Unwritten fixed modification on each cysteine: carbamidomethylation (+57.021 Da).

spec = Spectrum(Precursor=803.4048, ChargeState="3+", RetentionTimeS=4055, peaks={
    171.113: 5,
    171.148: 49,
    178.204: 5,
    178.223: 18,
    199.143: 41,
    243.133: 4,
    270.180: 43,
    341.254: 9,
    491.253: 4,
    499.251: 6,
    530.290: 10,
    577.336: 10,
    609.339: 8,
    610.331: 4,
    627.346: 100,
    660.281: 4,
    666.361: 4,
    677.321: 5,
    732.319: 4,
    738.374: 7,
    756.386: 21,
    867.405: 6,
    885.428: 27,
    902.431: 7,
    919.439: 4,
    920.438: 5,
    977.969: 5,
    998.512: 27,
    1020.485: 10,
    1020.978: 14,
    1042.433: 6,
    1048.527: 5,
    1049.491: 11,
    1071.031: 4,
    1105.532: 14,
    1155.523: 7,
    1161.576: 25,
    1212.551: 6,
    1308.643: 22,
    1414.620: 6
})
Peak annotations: y5 at 530.290 | y6 at 627.346 | y7 at 756.386 | y8 at 885.428 | y9 at 998.512 | y10 at 1161.576 | y11 at 1308.643 | y17++ at 1020.485 | y19++ at 1105.532 | b2 at 199.143 | b3 at 270.180 | y6-H2O at 609.339 | y7-H2O at 738.374 | a2 at 171.148 | internal-VA at 171.113 | internal-LE at 243.133 | internal-K(+114.04)FYL at 666.361
Best hit: VVAVSDGETK(+114.04)FYLEEPPGTQK, probability 0.99
Modified residues: a diglycine remnant of ubiquitin on K10
Formula: C107H166N26O37
Calculated mass: 2407.1907 Da
Bonds covered: 10 of 20
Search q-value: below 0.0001
Source protein: 5'-3' exoribonuclease 1 (XRN1, Q8IZH2)
Location: 727-747
Precursor neutral mass: 2407.193 Da

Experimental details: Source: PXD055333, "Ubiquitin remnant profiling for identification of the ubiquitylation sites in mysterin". The sample was sourced from Homo sapiens. Recorded for this sample: strain: HEK293T; material: cells; genotype: mysterin wild type overexpression; extract: K-ε-GG ubiquitin remnant peptide enrichment. The digestion used trypsin. MS/MS on Orbitrap Fusion Lumos, fragmentation by HCD.